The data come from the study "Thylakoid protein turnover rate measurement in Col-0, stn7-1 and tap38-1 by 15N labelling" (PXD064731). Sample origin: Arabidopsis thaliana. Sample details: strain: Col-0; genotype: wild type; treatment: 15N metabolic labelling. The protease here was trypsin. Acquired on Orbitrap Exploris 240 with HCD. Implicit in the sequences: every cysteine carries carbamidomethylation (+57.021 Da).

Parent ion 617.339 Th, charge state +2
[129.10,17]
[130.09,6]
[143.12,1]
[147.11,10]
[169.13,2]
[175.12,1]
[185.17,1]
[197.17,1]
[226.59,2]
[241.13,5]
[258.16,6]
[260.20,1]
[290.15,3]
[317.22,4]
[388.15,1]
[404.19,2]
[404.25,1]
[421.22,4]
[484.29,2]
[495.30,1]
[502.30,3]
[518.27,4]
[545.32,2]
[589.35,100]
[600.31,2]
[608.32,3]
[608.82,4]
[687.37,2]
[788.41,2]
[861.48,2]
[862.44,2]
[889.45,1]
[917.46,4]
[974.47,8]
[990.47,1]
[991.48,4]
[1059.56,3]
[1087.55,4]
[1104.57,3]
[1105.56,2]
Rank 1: RAVAMSATEGLK (probable, 90%)
Theoretical neutral mass: 1232.6547 Da
Matched intensity: 30%
Bonds covered: 5 of 11
Protein match: ATP synthase subunit beta, chloroplastic (atpB, P19366)
Specificity: one end was not made by the enzyme
Residues whose order the peaks leave open: R1-A7
Ions assigned:
129.10	y1-H2O
130.09	y1-NH3
147.11	y1
260.20	y2
317.22	y3
608.32	precursor-H2O++
608.82	precursor-NH3++
687.37	b7
788.41	b8
889.45	y9-H2O
917.46	b9
974.47	b10
1059.56	y11-H2O
1087.55	b11